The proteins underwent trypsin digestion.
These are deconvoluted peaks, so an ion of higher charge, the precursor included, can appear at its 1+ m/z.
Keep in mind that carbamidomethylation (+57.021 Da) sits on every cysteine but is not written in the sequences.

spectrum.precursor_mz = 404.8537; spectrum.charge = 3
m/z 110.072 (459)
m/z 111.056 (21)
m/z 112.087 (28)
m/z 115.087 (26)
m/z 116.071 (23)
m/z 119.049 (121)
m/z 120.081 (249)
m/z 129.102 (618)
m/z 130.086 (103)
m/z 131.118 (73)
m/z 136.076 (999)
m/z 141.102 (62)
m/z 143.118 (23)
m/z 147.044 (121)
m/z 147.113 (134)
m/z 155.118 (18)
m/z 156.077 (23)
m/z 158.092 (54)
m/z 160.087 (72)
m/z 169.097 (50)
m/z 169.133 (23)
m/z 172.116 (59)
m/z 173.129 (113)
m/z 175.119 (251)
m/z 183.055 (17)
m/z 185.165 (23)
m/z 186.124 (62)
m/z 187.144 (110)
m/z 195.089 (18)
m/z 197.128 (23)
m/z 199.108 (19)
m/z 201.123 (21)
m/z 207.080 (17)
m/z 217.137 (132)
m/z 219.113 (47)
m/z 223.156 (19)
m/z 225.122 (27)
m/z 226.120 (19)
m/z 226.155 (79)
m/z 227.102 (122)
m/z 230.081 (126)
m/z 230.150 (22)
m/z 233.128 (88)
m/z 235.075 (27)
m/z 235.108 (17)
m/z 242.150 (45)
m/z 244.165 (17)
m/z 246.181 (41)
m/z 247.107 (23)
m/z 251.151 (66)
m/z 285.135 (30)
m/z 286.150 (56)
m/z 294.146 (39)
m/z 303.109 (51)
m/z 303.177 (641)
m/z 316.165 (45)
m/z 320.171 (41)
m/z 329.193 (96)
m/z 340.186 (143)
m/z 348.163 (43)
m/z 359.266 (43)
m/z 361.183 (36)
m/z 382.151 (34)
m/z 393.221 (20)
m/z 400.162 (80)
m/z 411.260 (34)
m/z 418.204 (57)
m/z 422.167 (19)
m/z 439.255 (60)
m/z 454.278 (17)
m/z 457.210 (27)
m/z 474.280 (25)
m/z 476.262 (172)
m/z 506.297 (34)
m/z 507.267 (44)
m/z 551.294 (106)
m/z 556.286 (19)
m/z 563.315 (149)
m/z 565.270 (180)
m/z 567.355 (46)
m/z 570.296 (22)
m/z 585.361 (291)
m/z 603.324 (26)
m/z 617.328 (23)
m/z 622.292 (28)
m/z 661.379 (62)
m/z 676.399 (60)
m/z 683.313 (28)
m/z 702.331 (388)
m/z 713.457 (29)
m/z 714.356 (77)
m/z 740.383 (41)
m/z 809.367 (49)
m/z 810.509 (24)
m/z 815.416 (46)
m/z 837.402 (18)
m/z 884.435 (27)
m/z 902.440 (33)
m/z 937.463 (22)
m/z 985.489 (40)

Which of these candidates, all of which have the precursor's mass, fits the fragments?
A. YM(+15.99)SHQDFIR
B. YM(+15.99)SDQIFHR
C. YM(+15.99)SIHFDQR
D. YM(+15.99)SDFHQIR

Answer C: YM(+15.99)SIHFDQR.

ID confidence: 99%
Interpreted peaks: 175.119 = y1 | 303.177 = y2 | 418.204 = y3 | 565.270 = y4 | 702.331 = y5 | 815.416 = y6 | 902.440 = y7 | 158.092 = y1-17 | 286.150 = y2-17 | 884.435 = y7-18 | 985.489 = y8-64 | 247.107 = b2-64 | 400.162 = internal HFD | 110.072 = H immonium | 112.087 = R-17 immonium | 120.081 = F immonium | 136.076 = Y immonium